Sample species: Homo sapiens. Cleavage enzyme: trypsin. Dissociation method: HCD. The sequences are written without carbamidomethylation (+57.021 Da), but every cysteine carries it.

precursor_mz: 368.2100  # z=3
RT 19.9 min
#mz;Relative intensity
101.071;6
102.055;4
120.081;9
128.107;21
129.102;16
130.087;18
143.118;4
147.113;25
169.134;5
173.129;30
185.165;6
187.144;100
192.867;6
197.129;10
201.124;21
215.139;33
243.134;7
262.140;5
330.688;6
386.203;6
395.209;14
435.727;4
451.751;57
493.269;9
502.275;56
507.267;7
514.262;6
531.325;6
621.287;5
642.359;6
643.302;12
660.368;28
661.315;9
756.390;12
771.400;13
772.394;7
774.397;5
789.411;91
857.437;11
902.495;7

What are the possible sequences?
1. VTLEERLDK - 0.99

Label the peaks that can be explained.
102.055  immonium E
129.102  y(1)-H2O
130.087  y(1)-NH3
147.113  y(1)
173.129  a(2)
187.144  internal TL-CO
197.129  internal TL-H2O
201.124  b(2)
215.139  internal TL
243.134  internal LE
262.140  y(2)
330.688  y(5)(2+)
386.203  y(6)-H2O(2+)
395.209  y(6)(2+)
451.751  y(7)(2+)
493.269  y(8)-H2O(2+)
502.275  y(8)(2+)
514.262  internal ERLD
531.325  y(4)
642.359  y(5)-H2O
660.368  y(5)
771.400  y(6)-H2O
789.411  y(6)
902.495  y(7)